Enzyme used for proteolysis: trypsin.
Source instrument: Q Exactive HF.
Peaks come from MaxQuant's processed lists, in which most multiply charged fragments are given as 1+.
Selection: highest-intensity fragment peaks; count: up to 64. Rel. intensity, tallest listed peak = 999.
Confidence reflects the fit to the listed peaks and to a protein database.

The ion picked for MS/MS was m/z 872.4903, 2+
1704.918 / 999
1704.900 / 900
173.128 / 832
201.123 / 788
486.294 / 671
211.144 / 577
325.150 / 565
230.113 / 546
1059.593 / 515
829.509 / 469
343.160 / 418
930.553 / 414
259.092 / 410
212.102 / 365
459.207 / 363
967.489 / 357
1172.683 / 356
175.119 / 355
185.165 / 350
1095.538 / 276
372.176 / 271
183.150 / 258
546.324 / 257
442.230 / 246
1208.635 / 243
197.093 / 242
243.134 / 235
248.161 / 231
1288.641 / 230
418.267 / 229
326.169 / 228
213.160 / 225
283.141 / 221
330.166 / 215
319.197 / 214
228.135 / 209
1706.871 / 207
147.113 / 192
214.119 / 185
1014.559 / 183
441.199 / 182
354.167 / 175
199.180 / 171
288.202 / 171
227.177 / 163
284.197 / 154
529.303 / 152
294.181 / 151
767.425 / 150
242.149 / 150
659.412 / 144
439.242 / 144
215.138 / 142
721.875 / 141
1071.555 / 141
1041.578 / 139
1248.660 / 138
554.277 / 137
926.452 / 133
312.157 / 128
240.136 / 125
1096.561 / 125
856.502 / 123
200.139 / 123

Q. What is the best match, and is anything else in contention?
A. TVEELLETGLIQVATK - 99%

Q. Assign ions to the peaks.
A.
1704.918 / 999 [unknown]
1704.900 / 900 [unknown]
173.128 / 832 [a2]
201.123 / 788 [b2]
486.294 / 671 [unknown]
211.144 / 577 [unknown]
325.150 / 565 [unknown]
230.113 / 546 [unknown]
1059.593 / 515 [y10]
829.509 / 469 [y8]
343.160 / 418 [unknown]
930.553 / 414 [y9]
259.092 / 410 [unknown]
212.102 / 365 [unknown]
459.207 / 363 [b4]
967.489 / 357 [unknown]
1172.683 / 356 [y11]
175.119 / 355 [unknown]
185.165 / 350 [unknown]
1095.538 / 276 [unknown]
372.176 / 271 [int. EEL]
183.150 / 258 [unknown]
546.324 / 257 [y5]
442.230 / 246 [unknown]
1208.635 / 243 [unknown]
197.093 / 242 [unknown]
243.134 / 235 [unknown]
248.161 / 231 [y2]
1288.641 / 230 [unknown]
418.267 / 229 [y4]
326.169 / 228 [unknown]
213.160 / 225 [unknown]
283.141 / 221 [unknown]
330.166 / 215 [b3]
319.197 / 214 [y3]
228.135 / 209 [unknown]
1706.871 / 207 [unknown]
147.113 / 192 [y1]
214.119 / 185 [unknown]
1014.559 / 183 [unknown]
441.199 / 182 [b4-H2O]
354.167 / 175 [int. EEL-H2O]
199.180 / 171 [unknown]
288.202 / 171 [unknown]
227.177 / 163 [unknown]
284.197 / 154 [int. GLI]
529.303 / 152 [y5-NH3]
294.181 / 151 [unknown]
767.425 / 150 [unknown]
242.149 / 150 [unknown]
659.412 / 144 [y6]
439.242 / 144 [unknown]
215.138 / 142 [unknown]
721.875 / 141 [unknown]
1071.555 / 141 [unknown]
1041.578 / 139 [y10-H2O]
1248.660 / 138 [unknown]
554.277 / 137 [b5-H2O]
926.452 / 133 [unknown]
312.157 / 128 [b3-H2O]
240.136 / 125 [unknown]
1096.561 / 125 [unknown]
856.502 / 123 [unknown]
200.139 / 123 [unknown]

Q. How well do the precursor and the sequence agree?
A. Against the calculated m/z of 872.4906, the error is -0.3 ppm.